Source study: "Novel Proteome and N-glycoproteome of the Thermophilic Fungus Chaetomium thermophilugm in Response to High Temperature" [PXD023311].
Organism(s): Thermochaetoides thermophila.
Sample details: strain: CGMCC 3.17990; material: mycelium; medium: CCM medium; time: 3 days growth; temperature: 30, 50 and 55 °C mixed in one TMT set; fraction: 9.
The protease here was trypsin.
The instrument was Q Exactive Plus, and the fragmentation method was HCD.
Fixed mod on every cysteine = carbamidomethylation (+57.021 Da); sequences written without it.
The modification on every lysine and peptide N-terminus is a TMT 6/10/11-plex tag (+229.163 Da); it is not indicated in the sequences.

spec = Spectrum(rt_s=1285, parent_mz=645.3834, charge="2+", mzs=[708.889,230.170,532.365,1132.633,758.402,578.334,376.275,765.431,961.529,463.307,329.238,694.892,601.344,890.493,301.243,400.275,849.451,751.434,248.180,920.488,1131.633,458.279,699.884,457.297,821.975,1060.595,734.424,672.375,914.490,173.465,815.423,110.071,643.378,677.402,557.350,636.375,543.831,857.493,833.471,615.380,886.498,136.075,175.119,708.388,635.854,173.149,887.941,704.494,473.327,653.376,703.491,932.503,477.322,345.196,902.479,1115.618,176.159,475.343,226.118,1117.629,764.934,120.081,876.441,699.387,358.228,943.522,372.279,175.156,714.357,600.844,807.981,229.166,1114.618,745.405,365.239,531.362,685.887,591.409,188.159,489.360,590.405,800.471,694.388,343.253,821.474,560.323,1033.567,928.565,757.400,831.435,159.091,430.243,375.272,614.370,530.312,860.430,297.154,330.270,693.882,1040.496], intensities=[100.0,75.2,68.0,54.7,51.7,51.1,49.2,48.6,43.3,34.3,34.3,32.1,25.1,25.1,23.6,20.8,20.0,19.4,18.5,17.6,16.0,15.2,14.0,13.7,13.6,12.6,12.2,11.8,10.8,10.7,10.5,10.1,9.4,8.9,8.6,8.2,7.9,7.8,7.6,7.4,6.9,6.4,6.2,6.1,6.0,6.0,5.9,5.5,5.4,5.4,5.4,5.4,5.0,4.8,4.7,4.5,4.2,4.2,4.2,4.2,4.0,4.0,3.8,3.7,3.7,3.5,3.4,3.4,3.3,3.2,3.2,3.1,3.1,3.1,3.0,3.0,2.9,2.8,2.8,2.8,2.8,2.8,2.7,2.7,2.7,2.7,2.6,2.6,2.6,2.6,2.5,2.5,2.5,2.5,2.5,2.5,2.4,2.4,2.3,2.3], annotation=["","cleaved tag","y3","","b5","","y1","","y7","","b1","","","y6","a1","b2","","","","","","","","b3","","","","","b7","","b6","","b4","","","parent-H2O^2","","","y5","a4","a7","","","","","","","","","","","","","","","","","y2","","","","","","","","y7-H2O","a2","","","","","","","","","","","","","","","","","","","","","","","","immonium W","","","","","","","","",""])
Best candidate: VAGWDGVK
Confidence: 0.99
Modifications: only the fixed ones; Theoretical neutral mass: 1288.7545 Da; Explained intensity: 38%; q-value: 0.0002; Species: Chaetomium thermophilum